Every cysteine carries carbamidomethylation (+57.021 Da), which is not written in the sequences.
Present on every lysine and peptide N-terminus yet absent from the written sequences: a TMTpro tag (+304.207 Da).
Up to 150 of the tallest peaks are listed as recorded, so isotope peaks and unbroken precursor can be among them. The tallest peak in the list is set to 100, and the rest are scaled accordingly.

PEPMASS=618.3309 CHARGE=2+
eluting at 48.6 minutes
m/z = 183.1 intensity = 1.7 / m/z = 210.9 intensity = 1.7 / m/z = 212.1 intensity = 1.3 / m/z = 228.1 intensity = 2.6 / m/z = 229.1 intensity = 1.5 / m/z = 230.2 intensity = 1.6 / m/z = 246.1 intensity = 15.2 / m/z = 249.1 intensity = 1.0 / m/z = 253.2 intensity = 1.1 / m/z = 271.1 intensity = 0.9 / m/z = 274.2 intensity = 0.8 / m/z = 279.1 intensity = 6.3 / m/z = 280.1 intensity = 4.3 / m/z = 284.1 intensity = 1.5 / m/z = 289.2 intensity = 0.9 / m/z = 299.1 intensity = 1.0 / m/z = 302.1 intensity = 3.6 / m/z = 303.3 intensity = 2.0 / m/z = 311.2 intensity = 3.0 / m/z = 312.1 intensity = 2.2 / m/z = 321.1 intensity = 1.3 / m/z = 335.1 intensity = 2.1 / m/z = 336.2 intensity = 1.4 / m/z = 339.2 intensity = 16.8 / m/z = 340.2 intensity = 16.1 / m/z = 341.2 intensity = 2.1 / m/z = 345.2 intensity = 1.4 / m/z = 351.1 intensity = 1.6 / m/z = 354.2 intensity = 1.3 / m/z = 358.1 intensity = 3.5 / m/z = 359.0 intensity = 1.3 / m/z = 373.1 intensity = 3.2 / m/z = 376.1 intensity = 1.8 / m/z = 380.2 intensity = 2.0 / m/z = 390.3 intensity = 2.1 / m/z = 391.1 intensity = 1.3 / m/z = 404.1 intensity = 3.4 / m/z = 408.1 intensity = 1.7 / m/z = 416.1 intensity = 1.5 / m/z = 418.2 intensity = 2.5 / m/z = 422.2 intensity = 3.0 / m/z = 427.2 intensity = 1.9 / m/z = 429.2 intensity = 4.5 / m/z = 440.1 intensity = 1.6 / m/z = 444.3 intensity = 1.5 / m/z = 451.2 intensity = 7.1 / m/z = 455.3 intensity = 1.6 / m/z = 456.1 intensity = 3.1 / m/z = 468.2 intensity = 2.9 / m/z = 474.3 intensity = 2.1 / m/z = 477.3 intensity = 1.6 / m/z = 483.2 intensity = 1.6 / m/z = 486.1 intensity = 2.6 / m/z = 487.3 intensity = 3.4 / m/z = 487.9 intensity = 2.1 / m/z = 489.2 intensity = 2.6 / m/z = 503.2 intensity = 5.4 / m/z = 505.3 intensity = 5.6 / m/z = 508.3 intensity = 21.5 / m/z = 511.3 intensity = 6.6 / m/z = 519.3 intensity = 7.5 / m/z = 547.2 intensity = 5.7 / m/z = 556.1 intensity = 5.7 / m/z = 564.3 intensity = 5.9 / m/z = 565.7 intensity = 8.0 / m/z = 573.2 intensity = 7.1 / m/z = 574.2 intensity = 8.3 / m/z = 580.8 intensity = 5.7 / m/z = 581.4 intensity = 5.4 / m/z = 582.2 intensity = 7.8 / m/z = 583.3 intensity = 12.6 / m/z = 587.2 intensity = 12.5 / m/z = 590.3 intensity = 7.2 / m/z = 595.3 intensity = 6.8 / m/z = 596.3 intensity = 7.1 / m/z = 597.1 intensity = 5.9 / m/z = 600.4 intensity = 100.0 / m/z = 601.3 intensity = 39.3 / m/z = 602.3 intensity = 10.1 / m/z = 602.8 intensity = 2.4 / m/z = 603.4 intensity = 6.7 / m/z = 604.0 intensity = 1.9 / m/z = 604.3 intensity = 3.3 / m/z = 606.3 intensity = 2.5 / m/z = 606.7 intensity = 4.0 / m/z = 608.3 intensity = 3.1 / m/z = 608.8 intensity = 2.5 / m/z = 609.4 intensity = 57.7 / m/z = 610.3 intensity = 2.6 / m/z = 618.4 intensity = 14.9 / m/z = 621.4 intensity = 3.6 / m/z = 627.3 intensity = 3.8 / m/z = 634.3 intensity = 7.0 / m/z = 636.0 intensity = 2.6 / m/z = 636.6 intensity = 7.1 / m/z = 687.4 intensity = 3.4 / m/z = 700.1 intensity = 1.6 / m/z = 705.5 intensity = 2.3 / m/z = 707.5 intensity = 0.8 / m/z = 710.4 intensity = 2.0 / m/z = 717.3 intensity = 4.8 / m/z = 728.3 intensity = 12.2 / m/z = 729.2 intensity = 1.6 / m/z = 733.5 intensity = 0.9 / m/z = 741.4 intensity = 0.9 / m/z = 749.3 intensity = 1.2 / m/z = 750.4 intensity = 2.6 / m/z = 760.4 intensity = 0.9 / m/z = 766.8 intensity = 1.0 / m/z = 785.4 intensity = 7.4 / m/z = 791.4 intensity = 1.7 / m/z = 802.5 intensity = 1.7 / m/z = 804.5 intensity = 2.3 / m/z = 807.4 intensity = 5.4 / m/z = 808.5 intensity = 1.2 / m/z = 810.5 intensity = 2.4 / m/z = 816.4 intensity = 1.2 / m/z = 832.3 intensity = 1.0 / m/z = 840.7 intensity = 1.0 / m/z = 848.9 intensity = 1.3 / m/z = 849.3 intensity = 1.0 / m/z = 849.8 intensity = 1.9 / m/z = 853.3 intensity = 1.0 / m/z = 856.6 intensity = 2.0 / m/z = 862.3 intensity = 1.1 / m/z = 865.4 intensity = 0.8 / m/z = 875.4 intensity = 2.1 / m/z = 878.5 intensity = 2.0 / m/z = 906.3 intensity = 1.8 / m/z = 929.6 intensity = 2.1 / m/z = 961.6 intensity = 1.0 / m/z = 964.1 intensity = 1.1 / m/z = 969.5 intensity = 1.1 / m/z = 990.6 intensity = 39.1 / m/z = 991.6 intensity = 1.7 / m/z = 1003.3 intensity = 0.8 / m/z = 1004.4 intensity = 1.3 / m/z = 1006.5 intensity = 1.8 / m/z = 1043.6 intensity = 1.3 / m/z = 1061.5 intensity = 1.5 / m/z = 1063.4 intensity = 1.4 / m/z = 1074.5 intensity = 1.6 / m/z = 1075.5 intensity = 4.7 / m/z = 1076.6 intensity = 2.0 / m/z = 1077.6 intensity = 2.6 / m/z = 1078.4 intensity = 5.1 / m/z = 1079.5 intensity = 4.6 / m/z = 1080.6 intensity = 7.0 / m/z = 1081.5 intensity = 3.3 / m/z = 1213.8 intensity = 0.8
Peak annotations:
mz,ion
609.4,parent-H2O²⁺
990.6,b7
246.1,y2
519.3,b2
634.3,b3
717.3,y7
687.4,b4-H2O
228.1,y2-H2O
606.3,a3
705.5,b4
804.5,b5
875.4,b6
991.6,b7+i
Hits: {"VDDAVADAR": 0.99}
Modified residues: only the fixed ones | Formula: C45[13C]7H87N13[15N]2O19 | Calculated mass: 1234.6478 Da | Precursor error: -0.5 ppm | Explained intensity: 19% | Backbone bonds with an ion: 6 of 8 | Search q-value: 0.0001 | Protein: Enoyl-CoA hydratase (KY5_6275, A0A291QIL3)

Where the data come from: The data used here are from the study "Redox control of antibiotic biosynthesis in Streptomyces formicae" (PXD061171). The sample originates from Streptomyces formicae. Sample conditions: material: whole-cell biomass; medium: SFM agar; time: 5 days growth. Proteolysis: trypsin. Instrument: Orbitrap Eclipse; fragmentation: CID. Fragment tolerance: 0.5 m/z.